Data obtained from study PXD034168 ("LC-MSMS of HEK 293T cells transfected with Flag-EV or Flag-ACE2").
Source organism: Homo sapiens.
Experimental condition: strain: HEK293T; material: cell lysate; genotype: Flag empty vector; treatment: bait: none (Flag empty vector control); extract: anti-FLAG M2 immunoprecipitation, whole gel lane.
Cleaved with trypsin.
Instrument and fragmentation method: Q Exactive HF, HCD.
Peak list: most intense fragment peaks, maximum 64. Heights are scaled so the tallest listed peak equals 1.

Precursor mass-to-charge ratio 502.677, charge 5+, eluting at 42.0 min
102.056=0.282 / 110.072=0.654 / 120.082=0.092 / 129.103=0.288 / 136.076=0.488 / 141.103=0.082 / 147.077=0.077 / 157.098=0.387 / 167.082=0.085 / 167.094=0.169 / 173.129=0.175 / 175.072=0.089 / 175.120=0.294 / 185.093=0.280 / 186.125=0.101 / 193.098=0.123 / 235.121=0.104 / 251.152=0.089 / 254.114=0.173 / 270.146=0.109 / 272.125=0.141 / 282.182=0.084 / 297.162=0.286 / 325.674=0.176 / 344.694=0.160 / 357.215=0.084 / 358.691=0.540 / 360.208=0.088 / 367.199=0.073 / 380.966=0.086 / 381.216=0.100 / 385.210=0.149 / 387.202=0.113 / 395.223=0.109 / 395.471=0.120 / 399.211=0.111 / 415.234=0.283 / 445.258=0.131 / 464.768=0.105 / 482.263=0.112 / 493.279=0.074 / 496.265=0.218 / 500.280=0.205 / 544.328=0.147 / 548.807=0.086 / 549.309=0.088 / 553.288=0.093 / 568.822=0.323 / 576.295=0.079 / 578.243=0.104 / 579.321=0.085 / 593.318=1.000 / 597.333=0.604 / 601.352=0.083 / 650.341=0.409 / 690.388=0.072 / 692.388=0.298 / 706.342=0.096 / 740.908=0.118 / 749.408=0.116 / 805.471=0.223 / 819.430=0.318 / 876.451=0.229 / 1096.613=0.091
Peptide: IKLDGYELPSSLPPH[Carbamidomethyl]LVPPSHR
Confidence: more likely than not, 75%
Interpreted peaks:
- 175.120: y1
- 399.211: y3
- 496.265: y4
- 593.318: y5
- 297.162: y5²⁺
- 692.388: y6
- 805.471: y7
- 500.280: y8²⁺
- 1096.613: y9
- 548.807: y9²⁺
- 597.333: y10²⁺
- 740.908: y13²⁺
- 690.388: b6
- 819.430: b7
- 576.295: y5-NH3
- 147.077: internal SS-CO
- 157.098: internal PS-CO
- 167.082: internal PS-H2O
- 175.072: internal SS
- 185.093: internal PS
- 254.114: internal PSS-H2O
- 272.125: internal PSS
- 357.215: internal KLD
- 381.216: internal VPPS
- 385.210: internal LPSS
- 482.263: internal PSSLP
- 601.352: internal PPH[Carbamidomethyl]LV
- 102.056: imm(E)
- 110.072: imm(H)
- 136.076: imm(Y)
- 549.309: y9²⁺ iso1